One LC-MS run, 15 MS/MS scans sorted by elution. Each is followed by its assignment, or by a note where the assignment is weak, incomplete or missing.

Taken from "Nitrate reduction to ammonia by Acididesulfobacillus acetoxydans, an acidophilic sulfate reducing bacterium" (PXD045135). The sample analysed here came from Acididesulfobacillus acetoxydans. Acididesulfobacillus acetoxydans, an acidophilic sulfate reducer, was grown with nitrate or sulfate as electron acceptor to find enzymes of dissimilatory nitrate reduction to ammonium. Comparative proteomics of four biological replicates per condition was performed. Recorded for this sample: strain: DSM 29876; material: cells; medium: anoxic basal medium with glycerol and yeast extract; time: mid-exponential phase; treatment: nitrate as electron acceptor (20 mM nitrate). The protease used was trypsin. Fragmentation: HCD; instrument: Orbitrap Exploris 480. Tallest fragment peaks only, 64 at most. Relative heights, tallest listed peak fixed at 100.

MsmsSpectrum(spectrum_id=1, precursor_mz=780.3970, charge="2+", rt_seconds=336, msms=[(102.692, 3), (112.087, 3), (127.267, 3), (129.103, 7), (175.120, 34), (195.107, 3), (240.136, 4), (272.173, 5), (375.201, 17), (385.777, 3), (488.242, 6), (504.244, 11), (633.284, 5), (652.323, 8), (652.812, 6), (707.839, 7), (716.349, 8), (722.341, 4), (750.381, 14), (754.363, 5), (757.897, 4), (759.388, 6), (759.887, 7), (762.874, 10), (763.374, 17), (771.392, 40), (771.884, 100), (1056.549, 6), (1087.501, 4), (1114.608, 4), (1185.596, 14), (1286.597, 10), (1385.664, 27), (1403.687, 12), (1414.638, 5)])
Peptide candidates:
  KQAQESVREEAER | 0.99
Stretches of unproven order: A3-E5, S6-V7, A11-E12
Fragment assignments:
y_1 175.120
y_3 375.201
y_4 504.244
y_5 633.284
y_8^2 488.242
y_11^2 652.323
y_12^2 716.349
b_7 771.392
b_9 1056.549
b_10 1185.596
b_12 1385.664
y_9-17 1087.501
y_11-17 1286.597
y_12-17 1414.638
y_12-17^2 707.839
b_2-17 240.136
b_7-17 754.363
p-17^2 771.884
immonium R-17 112.087

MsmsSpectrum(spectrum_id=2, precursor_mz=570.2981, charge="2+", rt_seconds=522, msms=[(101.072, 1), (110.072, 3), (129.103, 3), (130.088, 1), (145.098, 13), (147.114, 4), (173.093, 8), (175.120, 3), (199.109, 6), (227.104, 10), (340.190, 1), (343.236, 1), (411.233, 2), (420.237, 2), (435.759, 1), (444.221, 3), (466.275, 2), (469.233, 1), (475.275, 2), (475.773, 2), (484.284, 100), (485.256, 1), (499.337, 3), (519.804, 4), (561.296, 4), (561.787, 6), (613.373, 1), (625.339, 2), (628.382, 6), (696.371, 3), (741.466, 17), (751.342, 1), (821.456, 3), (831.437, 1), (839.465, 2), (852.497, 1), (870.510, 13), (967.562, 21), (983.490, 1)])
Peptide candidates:
  EGASQHLAAGAK | 0.60
  anything else | 0.40
Fragment assignments:
y_1 147.114
y_1-18 129.103
y_1-17 130.088
p-18^2 561.296
p-17^2 561.787
immonium Q 101.072
immonium H 110.072
Likely co-fragmented peptide: TAPEIERPVK, charge 2, m/z 570.33; its peaks: b_2 173.093, y_3 343.236, y_4 499.337, y_5 628.382, y_6 741.466, y_7 870.510, y_8 967.562

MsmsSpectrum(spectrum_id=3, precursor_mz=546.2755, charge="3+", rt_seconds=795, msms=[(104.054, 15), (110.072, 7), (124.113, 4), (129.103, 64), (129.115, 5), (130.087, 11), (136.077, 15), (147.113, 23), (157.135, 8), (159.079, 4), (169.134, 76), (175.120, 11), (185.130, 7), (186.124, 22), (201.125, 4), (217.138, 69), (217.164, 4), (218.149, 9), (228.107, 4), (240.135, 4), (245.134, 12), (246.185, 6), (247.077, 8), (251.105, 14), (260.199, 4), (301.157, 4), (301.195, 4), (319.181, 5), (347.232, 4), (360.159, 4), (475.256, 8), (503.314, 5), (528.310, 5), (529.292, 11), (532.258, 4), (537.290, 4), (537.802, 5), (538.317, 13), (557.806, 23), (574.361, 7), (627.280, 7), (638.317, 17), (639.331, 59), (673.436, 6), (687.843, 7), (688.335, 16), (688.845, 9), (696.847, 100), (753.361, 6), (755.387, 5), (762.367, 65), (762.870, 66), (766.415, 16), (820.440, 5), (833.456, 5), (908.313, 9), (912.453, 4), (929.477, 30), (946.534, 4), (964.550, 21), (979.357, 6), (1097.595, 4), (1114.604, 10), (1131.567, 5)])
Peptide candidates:
  LMDYGKYKYEQAK | 0.99
Stretches of unproven order: E10-Q11
Fragment assignments:
y_1 147.113
y_2 218.149
y_4 475.256
y_5 638.317
y_6 766.415
y_7 929.477
y_8^2 529.292
y_9 1114.604
y_9^2 557.806
y_10^2 639.331
y_11^2 696.847
y_12^2 762.367
b_2 245.134
b_3 360.159
y_1-18 129.103
y_1-17 130.087
y_2-17 201.125
y_7-17 912.453
y_11-18^2 687.843
y_11-17^2 688.335
y_12-18^2 753.361
a_2 217.138
int. MD 247.077
immonium M 104.054
immonium Y 136.077
y_12^2+i 762.870
Likely co-fragmented peptide: KGAYVAGVSLK, charge 2, m/z 546.83; its peaks: b_2 186.124, y_2 260.199, y_3 347.232, y_6 574.361, b_9 833.456, y_10 964.550

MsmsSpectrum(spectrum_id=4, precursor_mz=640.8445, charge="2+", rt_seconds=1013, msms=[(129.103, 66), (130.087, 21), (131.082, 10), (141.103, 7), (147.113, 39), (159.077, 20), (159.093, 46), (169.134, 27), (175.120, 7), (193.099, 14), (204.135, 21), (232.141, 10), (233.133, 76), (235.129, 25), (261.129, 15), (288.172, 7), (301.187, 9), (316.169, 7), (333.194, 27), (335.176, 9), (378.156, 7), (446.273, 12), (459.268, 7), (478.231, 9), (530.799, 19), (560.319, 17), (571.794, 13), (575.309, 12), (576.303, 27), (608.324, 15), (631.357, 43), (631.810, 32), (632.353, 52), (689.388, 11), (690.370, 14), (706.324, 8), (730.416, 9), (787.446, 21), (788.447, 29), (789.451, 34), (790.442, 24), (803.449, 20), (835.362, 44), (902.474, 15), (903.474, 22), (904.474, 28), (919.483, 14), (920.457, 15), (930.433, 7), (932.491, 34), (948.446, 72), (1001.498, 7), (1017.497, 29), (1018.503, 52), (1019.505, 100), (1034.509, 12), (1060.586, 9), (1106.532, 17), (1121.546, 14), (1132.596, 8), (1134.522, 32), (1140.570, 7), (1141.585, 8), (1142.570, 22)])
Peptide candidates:
  GYKEINLQGMK | 0.90
Stretches of unproven order: G1-Y2, N6-Q8, G9-M10
Fragment assignments:
y_1 147.113
y_3 335.176
y_6 690.370
y_7 803.449
y_8 932.491
y_9 1060.586
y_9^2 530.799
b_4 478.231
y_1-18 129.103
y_1-17 130.087
y_2-17 261.129
a_2 193.099
Likely co-fragmented peptide: M(ox)IDDGVATNLGR, charge 2, m/z 639.31; its peaks: y_1 175.120, y_2 232.141, y_4 459.268, y_5 560.319, y_6 631.357, y_8 787.446, y_9 902.474, y_10 1017.497

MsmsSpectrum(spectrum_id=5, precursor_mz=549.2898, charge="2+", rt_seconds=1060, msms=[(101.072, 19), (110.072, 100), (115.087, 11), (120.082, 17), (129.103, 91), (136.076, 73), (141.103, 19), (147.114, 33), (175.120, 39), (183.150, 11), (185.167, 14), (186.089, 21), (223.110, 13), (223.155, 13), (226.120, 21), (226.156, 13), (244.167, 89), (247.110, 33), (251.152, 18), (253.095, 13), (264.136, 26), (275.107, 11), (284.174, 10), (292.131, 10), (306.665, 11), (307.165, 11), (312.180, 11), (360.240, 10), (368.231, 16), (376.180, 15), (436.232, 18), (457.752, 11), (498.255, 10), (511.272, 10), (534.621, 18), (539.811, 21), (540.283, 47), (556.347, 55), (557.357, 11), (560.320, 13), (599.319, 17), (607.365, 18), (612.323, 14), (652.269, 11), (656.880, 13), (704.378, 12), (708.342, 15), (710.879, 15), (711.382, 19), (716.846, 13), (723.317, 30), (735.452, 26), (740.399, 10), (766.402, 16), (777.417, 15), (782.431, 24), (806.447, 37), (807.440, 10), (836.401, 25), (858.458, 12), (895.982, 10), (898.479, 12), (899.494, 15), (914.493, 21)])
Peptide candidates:
  QYSYGAALPK | 0.90
Stretches of unproven order: Q1-Y2, S3-Y4, G5-L8
Fragment assignments:
y_1 147.114
y_2 244.167
y_6 556.347
y_8 806.447
b_2 292.131
y_1-18 129.103
y_2-18 226.156
b_2-17 275.107
b_7-18 723.317
b_8-18 836.401
a_1 101.072
a_2 264.136
p-18^2 540.283
immonium Y 136.076

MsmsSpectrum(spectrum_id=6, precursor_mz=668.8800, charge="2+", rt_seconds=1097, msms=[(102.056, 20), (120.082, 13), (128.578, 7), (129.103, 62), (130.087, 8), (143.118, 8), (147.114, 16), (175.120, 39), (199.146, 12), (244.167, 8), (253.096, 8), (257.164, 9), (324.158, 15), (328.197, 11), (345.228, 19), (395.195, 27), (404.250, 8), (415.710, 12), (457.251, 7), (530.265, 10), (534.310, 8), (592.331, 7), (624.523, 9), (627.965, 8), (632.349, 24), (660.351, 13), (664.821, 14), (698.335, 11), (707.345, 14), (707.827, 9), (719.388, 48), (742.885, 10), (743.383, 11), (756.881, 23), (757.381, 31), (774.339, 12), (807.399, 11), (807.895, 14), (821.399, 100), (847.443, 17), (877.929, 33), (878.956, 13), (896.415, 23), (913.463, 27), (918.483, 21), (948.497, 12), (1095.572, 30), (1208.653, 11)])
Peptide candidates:
  KLFNEISTTGVK | 0.99
Stretches of unproven order: N4-E5, S7-T8, T9-V11
Fragment assignments:
y_1 147.114
y_4 404.250
y_6 592.331
y_9 948.497
y_10 1095.572
y_11 1208.653
b_5 632.349
y_1-18 129.103
y_1-17 130.087
immonium E 102.056
immonium F 120.082

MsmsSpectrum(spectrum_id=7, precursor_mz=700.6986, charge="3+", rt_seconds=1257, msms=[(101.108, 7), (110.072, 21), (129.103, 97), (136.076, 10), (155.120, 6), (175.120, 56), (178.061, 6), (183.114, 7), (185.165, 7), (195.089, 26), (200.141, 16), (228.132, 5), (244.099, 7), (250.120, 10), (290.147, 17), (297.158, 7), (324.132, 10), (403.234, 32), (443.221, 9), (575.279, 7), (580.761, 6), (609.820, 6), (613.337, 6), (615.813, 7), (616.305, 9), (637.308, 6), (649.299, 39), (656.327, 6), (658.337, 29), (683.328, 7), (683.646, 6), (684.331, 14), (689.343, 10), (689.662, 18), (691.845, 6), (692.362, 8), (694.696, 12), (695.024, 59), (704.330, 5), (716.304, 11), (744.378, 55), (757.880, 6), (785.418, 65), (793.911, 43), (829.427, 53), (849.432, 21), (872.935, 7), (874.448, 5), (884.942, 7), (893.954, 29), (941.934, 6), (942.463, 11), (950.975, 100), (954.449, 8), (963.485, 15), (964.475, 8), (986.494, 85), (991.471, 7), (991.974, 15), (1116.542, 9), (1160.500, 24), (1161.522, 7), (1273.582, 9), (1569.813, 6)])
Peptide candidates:
  KANEAVSGLSSRDPLGDIDR | 0.99
Stretches of unproven order: S7-L9, S10-D13, P14-L15, G16-D17
Fragment assignments:
y_1 175.120
y_2 290.147
y_3 403.234
y_5 575.279
y_7 785.418
y_11^2 615.813
y_14^2 744.378
y_15^2 793.911
y_16^2 829.427
y_17^2 893.954
y_18^2 950.975
y_19^2 986.494
b_2 200.141
b_6 613.337
b_13^2 658.337
b_17^2 849.432
b_19^2 963.485
y_17-18^2 884.942
y_18-17^2 942.463
b_2-17 183.114
b_3-17 297.158
a_1 101.108
p-18^3 694.696
p-17^3 695.024

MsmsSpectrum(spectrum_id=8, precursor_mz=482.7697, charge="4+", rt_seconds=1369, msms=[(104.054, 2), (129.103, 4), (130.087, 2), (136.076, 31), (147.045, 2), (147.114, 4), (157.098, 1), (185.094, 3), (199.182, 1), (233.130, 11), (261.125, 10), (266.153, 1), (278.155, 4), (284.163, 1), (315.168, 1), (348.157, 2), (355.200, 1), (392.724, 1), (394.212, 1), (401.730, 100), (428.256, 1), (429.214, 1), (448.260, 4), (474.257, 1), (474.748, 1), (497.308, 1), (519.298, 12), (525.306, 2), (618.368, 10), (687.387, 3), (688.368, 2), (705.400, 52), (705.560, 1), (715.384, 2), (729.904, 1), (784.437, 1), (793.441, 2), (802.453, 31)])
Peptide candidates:
  IINEAETEAQKIVERGK | 0.60
  anything else | 0.40
Fragment assignments:
y_1 147.114
y_13^2 729.904
y_1-18 129.103
y_1-17 130.087
a_2 199.182
Likely co-fragmented peptide: YPSVAGIMK, charge 2, m/z 483.26; its peaks: b_2 261.125, y_2 278.155, b_3 348.157, y_4 448.260, y_5 519.298, y_6 618.368, b_7 688.368, y_7 705.400, y_8 802.453

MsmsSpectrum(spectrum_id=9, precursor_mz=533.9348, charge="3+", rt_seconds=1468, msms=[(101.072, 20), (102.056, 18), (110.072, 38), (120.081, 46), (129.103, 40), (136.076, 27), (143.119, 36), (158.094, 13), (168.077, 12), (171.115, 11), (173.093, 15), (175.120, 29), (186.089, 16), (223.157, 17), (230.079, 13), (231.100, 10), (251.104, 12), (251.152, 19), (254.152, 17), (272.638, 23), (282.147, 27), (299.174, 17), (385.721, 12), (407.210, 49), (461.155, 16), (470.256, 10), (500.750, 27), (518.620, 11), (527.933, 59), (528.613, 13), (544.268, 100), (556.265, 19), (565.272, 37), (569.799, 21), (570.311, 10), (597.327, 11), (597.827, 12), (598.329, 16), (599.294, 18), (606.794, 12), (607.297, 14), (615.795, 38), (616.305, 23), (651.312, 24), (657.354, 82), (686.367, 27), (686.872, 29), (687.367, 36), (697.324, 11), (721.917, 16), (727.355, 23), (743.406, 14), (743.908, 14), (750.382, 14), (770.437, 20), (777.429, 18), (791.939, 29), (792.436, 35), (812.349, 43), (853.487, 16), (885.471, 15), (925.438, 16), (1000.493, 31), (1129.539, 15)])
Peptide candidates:
  QGLATEDDILHTMR | 0.99
Stretches of unproven order: Q1-G2, T12-M13
Fragment assignments:
y_1 175.120
y_3 407.210
y_4 544.268
y_4^2 272.638
y_5 657.354
y_6 770.437
y_6^2 385.721
y_7 885.471
y_8 1000.493
y_8^2 500.750
y_9 1129.539
y_9^2 565.272
y_10^2 615.795
y_11^2 651.312
b_2 186.089
b_3 299.174
y_9-18^2 556.265
y_10-18^2 606.794
y_13-18^2 727.355
b_2-18 168.077
b_3-17 282.147
b_7-18 697.324
b_8-18 812.349
b_9-18 925.438
a_1 101.072
a_2 158.094
p-18^3 527.933
int. GL-28 143.119
int. GL 171.115
int. AT 173.093
int. LH-28 223.157
int. TE 231.100
int. LH 251.152
int. TEDD 461.155
immonium E 102.056
immonium H 110.072
y_10-18^2+i 607.297

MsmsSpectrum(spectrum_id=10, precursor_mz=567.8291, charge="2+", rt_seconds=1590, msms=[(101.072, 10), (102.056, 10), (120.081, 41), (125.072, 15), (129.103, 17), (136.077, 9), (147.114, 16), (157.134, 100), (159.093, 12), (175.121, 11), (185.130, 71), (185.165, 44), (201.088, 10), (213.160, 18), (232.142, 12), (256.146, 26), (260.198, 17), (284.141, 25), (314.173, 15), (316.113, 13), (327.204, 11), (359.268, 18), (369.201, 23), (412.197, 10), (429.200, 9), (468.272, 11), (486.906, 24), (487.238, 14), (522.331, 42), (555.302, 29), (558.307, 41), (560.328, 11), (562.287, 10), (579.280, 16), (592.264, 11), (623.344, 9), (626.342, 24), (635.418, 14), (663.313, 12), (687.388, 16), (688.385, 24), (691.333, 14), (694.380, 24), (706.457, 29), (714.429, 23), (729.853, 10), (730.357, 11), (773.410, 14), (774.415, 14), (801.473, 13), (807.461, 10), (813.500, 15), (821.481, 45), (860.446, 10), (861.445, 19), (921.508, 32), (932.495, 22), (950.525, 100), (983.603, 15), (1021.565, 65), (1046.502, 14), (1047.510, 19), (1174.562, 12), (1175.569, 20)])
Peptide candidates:
  LAEDAIYVLK | 0.99
Stretches of unproven order: none
Fragment assignments:
y_1 147.114
y_2 260.198
y_3 359.268
y_4 522.331
y_5 635.418
y_6 706.457
y_7 821.481
y_8 950.525
y_9 1021.565
b_2 185.130
b_3 314.173
b_4 429.200
y_1-18 129.103
a_2 157.134
int. VL-28 185.165
int. AE 201.088
int. VL 213.160
int. AED 316.113
immonium E 102.056
immonium Y 136.077
Likely co-fragmented peptide: AGIPWQDASFASVHGR, charge 3, m/z 566.95; its peaks: y_1 175.121, y_2 232.142, y_3 369.201, y_4 468.272, y_5 555.302, y_6 626.342, y_7 773.410, y_8 860.446, y_10 1046.502, y_11 1174.562

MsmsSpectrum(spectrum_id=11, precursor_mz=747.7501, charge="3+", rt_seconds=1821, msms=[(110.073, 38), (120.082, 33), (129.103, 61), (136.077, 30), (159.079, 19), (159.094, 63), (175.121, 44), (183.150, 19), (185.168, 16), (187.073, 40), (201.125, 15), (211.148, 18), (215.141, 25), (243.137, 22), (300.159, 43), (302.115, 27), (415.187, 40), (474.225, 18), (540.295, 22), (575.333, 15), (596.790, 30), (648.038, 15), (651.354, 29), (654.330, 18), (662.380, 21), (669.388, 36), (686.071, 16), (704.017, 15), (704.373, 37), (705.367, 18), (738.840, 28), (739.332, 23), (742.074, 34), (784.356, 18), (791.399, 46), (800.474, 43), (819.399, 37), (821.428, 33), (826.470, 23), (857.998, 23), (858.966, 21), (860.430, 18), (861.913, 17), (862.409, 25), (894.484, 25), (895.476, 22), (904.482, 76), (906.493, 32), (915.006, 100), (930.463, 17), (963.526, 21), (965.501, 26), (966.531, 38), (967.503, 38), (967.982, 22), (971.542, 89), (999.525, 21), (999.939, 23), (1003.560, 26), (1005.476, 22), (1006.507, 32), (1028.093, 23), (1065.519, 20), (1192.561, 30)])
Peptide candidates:
  ADILNDIRAQKVLSDELTAR | 0.90
Stretches of unproven order: A1-D2, N5-D6, I7-K11, S14-A19
Fragment assignments:
y_1 175.121
y_7 791.399
y_8 904.482
y_9 1003.560
y_14^2 800.474
y_16^2 915.006
y_17^2 971.542
y_17^3 648.038
y_18^2 1028.093
b_2 187.073
b_3 300.159
b_12^2 669.388
y_16-17^2 906.493
b_8-17 894.484
a_2 159.079
p-17^3 742.074

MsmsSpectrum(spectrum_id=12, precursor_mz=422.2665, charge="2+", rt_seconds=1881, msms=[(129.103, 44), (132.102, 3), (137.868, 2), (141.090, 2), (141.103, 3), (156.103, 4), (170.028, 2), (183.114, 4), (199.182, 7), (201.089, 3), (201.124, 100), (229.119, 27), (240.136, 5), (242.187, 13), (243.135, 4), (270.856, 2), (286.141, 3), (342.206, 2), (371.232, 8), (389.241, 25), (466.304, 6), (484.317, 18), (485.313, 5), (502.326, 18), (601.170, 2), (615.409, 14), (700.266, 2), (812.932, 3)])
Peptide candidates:
  DLLLKEL | 0.98
Stretches of unproven order: D1-L2, K5-E6
Fragment assignments:
y_1 132.102
y_3 389.241
y_4 502.326
y_5 615.409
b_2 229.119
b_3 342.206
y_2-18 243.135
y_3-18 371.232
y_4-18 484.317
a_2 201.124
int. LK 242.187

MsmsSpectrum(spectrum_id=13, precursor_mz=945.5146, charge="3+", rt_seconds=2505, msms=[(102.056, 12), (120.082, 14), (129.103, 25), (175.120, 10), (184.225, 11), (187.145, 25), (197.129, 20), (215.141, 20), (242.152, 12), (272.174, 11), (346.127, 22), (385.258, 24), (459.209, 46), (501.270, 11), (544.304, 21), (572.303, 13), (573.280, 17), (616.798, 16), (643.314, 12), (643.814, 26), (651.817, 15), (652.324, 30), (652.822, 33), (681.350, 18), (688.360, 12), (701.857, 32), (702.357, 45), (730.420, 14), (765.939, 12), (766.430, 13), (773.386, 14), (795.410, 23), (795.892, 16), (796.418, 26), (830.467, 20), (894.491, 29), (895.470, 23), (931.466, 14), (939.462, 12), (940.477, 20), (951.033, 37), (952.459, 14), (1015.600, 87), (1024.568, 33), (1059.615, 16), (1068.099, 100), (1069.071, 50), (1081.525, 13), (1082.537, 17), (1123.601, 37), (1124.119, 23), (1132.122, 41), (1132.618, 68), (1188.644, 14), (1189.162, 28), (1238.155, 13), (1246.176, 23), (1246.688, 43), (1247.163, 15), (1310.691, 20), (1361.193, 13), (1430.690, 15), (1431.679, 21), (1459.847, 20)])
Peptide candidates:
  LTEDLQSFLQEATGSAKPGYVTIPIR | 0.99
Stretches of unproven order: L1-T2, Q6-S7, T13-K17, P18-I23, P24-I25
Fragment assignments:
y_1 175.120
y_3 385.258
y_9 1015.600
y_14 1459.847
y_14^2 730.420
y_15^2 765.939
y_16^2 830.467
y_17^2 894.491
y_18^2 951.033
y_19^2 1024.568
y_21^2 1132.122
y_23^2 1246.176
y_24^2 1310.691
b_2 215.141
b_4 459.209
y_21-17^2 1123.601
b_2-18 197.129
a_2 187.145
int. LQ 242.152
int. TED 346.127
immonium E 102.056
immonium F 120.082
y_21^2+i 1132.618
y_23^2+i 1246.688

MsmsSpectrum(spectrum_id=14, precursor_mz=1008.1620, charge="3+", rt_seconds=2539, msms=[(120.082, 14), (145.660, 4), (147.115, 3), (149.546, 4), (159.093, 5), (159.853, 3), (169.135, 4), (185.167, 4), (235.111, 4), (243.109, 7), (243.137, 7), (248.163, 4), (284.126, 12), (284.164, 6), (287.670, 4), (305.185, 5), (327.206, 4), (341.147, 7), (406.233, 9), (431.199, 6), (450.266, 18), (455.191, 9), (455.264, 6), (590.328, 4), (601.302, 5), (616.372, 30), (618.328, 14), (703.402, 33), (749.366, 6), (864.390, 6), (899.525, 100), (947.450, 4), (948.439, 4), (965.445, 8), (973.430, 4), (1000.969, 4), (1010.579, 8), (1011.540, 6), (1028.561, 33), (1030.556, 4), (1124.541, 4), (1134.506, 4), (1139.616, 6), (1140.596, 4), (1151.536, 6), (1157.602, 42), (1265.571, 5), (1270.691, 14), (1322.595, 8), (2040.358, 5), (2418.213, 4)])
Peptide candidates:
  VLNQYMDTWNGPADFLEEPVSPITGTK | 0.99
Stretches of unproven order: V1-N3, P12-F15, P19-V20, P22-I23
Fragment assignments:
y_1 147.115
y_2 248.163
y_3 305.185
y_4 406.233
y_6 616.372
y_7 703.402
y_9 899.525
y_9^2 450.266
y_10 1028.561
y_11 1157.602
y_12 1270.691
b_3 327.206
b_4 455.264
b_5 618.328
b_6 749.366
b_7 864.390
b_8 965.445
b_9 1151.536
b_10 1265.571
b_11 1322.595
y_10-17 1011.540
y_11-18 1139.616
y_11-17 1140.596
b_5-17 601.302
b_9-17 1134.506
a_2 185.167
int. NQ 243.109
int. LE 243.137
int. PAD 284.126
int. PVS 284.164
int. GPAD 341.147
int. PADF 431.199
immonium F 120.082
immonium W 159.093

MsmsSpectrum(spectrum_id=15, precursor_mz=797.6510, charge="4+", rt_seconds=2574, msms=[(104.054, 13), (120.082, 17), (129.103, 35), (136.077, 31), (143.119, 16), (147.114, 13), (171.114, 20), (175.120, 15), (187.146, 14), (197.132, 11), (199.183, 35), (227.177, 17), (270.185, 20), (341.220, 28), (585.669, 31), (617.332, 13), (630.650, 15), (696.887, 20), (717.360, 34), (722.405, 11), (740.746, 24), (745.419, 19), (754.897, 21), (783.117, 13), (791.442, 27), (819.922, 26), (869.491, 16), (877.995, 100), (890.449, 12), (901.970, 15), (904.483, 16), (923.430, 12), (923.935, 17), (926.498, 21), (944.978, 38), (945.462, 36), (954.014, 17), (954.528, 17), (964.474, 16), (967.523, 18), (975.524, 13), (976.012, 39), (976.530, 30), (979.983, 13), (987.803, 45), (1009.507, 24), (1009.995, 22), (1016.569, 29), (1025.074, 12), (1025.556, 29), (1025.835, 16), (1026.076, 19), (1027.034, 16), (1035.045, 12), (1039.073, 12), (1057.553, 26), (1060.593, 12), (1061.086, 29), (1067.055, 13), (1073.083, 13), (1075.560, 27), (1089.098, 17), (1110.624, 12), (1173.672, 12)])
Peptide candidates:
  LLAERFPDDIESYMDGKDSFIKELEAR | 0.90
Stretches of unproven order: A3-D9, S12-Y13, M14-D15, G16-I21, E23-A26
Fragment assignments:
y_1 175.120
y_5 617.332
y_6 745.419
y_12^2 696.887
y_14^2 819.922
y_16^2 944.978
y_17^2 1009.507
y_25^3 987.803
b_2 227.177
b_9 1057.553
a_2 199.183
immonium M 104.054
immonium F 120.082
immonium Y 136.077